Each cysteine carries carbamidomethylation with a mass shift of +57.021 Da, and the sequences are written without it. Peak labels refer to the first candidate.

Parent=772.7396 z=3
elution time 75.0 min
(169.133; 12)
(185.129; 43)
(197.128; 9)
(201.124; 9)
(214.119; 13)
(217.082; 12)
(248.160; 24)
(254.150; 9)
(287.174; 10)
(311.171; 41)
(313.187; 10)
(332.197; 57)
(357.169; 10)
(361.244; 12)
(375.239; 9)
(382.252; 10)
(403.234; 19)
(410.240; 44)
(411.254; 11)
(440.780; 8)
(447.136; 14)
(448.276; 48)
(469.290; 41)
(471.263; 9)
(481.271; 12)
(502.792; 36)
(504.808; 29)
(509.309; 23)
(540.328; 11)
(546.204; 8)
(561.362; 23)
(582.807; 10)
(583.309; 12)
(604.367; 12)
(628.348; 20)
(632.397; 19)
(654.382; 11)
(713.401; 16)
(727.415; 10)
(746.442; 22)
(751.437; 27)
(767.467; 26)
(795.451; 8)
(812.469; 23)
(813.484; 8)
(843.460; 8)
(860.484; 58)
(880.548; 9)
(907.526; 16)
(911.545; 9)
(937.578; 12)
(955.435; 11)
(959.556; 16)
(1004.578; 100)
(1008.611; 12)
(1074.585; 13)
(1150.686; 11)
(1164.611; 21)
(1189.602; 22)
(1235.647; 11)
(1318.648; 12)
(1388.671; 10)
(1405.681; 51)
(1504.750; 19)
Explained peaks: 169.133: PV-CO internal; 185.129: b2; 197.128: PV internal; 201.124: LS internal; 214.119: VN internal; 217.082: SE internal; 248.160: y2; 311.171: PVN internal; 313.187: VNV internal; 332.197: b3; 361.244: y3; 375.239: a4; 403.234: b4; 410.240: PVNV internal; 447.136: SEDD internal; 448.276: y4; 509.309: PVNVV internal; 561.362: y5; 632.397: y6; 713.401: b7; 746.442: y7; 812.469: b8; 843.460: y8-NH3; 860.484: y8; 911.545: b9; 959.556: y9; 1074.585: y10; 1189.602: y11; 1318.648: y12; 1405.681: y13; 1504.750: y14
Putative peptide: AIFAPVNVVSEDDVNNALSLTK
Assignment confidence: 99%
Also possible: none
Chemical formula: C102H166N26O35
Calculated monoisotopic mass: 2315.2009 Da
Share of listed intensity explained: 56%
Bond coverage: 17 of 21
Protein: 3-hydroxyacyl-CoA dehydrogenase type-2 (PSYICH_LOCUS13078, A0A9P0D7C0)
Taxon: Psylliodes chrysocephalus

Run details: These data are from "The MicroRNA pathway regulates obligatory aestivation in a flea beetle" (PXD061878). organism=Psylliodes chrysocephalus. The sample: material: whole body, adult females (pool of 4). Digestion of the proteins employed trypsin. The mass spectrometer used was Q Exactive, with HCD as the fragmentation method.